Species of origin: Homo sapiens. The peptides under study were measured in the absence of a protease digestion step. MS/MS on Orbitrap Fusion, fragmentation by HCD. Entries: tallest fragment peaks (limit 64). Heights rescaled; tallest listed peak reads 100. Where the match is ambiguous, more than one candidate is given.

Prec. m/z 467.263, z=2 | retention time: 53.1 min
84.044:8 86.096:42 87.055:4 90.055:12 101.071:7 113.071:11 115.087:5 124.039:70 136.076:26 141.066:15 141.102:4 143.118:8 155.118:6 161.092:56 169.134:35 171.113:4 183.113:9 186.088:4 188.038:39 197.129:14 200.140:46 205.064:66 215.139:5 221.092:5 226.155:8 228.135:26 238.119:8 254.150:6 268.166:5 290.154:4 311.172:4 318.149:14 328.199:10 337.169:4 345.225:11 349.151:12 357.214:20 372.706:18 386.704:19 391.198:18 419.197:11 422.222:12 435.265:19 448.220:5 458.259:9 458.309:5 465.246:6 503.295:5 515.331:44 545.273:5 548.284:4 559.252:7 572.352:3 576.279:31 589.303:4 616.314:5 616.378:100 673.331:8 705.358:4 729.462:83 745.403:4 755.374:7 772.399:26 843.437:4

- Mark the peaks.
  86.096 -> L/I immonium, 141.066 -> b2-CH4SO, 171.113 -> y2-H2O, 205.064 -> b2, 254.150 -> b3-CH4SO, 290.154 -> a3, 318.149 -> b3, 328.199 -> y3-NH3, 345.225 -> y3, 419.197 -> b4, 435.265 -> parent-CH4SO(2+), 458.259 -> parent-H2O(2+), 458.309 -> y4, 515.331 -> y5, 589.303 -> b6, 616.378 -> y6, 729.462 -> y7, 745.403 -> b7

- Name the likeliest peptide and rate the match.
  GM(+15.99)ITGIRGL, very strong
Another precursor seems to contribute: NLYGQPVAA (2+, m/z 466.75): 90.055 -> y1, 161.092 -> y2, 228.135 -> b2, 357.214 -> y4, 391.198 -> b3, 448.220 -> b4, 576.279 -> b5, 673.331 -> b6, 705.358 -> y7, 772.399 -> b7, 843.437 -> b8